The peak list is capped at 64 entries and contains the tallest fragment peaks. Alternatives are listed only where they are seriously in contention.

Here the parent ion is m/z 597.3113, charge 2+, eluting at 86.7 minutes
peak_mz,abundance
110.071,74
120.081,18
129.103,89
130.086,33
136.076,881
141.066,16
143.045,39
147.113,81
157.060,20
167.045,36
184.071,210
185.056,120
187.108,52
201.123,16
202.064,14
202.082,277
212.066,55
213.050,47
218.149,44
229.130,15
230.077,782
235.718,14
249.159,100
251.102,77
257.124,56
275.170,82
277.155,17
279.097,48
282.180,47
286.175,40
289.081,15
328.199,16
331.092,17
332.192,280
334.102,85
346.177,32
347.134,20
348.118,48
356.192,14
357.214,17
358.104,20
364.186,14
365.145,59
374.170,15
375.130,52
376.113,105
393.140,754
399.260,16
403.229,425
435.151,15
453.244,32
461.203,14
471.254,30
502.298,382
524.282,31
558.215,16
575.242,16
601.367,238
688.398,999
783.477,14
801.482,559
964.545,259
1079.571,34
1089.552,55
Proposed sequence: NDYLSVVAGGAK 0.99
Calculated monoisotopic mass: 1192.6088 Da; Matched intensity: 87%; Bond coverage: 11 of 11; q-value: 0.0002; Neutral mass: 1192.608 Da; Order taken from the database: none
Matched peaks:
m/z 129.10: y1-H2O+
m/z 130.09: y1-NH3+
m/z 136.08: imm. Y
m/z 147.11: y1+
m/z 187.11: int SV
m/z 201.12: y2-NH3+
m/z 202.08: a2+
m/z 212.07: b2-H2O+
m/z 213.05: b2-NH3+
m/z 218.15: y2+
m/z 230.08: b2+
m/z 249.16: int YL-CO
m/z 251.10: int DY-CO
m/z 257.12: int AGGA
m/z 275.17: y3+
m/z 277.16: int YL
m/z 279.10: int DY
m/z 286.18: int SVV
m/z 332.19: y4+
m/z 346.18: int YLS-H2O
m/z 357.21: int SVVA
m/z 364.19: int YLS
m/z 365.15: a3+
m/z 375.13: b3-H2O+
m/z 376.11: b3-NH3+
m/z 393.14: b3+
m/z 399.26: int LSVV
m/z 403.23: y5+
m/z 502.30: y6+
m/z 575.24: b5-H2O+
m/z 601.37: y7+
m/z 688.40: y8+
m/z 783.48: y9-H2O+
m/z 801.48: y9+
m/z 964.55: y10+
m/z 1079.57: y11+

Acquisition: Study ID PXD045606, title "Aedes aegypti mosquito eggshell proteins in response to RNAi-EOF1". Sample source (organism): Aedes aegypti aegypti. Aedes aegypti females were injected with dsRNA against eggshell organizing factor 1 (EOF1) or a firefly luciferase control, then blood fed. Eggshells from mature follicles were isolated and their proteins compared by proteomics to find proteins changed by EOF1 knockdown. Eggshells enriched by Dounce homogenization and filtration, extracted in 6 M guanidine HCl, ethanol precipitated, run 1 cm into SDS-PAGE gel, in-gel trypsin/LysC digestion, Q Exactive Plus nanoESI LC-MS/MS. The proteins underwent trypsin digestion. The mass spectrometer was Q Exactive Plus.